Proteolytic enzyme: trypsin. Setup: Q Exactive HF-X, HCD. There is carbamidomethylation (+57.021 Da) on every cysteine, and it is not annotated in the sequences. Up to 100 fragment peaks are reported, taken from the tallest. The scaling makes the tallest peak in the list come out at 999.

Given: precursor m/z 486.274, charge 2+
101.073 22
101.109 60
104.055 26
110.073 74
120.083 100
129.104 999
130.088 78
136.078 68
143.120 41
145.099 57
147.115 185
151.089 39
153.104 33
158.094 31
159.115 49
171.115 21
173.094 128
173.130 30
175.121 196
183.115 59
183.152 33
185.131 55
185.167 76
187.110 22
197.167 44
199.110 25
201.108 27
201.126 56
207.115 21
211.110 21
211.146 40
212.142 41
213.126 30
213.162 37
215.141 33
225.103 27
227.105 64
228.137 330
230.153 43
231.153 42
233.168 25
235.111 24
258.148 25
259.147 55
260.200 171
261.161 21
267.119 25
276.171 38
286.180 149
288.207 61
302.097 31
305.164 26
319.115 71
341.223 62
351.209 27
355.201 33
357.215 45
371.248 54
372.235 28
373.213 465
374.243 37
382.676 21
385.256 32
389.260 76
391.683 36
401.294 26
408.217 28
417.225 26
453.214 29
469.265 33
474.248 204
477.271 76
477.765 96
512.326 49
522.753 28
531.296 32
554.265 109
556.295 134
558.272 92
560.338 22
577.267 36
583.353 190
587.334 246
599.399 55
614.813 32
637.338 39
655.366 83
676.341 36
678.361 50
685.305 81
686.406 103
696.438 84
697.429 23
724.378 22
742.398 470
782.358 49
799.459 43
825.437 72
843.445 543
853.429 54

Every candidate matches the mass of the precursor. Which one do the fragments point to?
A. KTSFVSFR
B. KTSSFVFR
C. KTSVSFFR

C, which is KTSVSFFR. Matched b and y ions by option: 5 for A, 5 for B and 7 for C.

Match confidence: almost certain
Marked peaks: 101.109 = a(1), 120.083 = Imm-F, 158.094 = y(1)-17, 175.121 = y(1), 212.142 = b(2)-18, 213.126 = b(2)-17, 230.153 = b(2), 305.164 = y(2)-17, 469.265 = y(3), 477.271 = precursor-18^2+, 477.765 = precursor-17^2+, 556.295 = y(4), 655.366 = y(5), 742.398 = y(6), 825.437 = y(7)-18, 843.445 = y(7)
Apparently also in the isolation window: KFIPIPEK/2 at m/z 486.31, with 147.115 = y(1), 373.213 = y(3), 389.260 = b(3), 583.353 = y(5), 599.399 = b(5), 696.438 = y(6)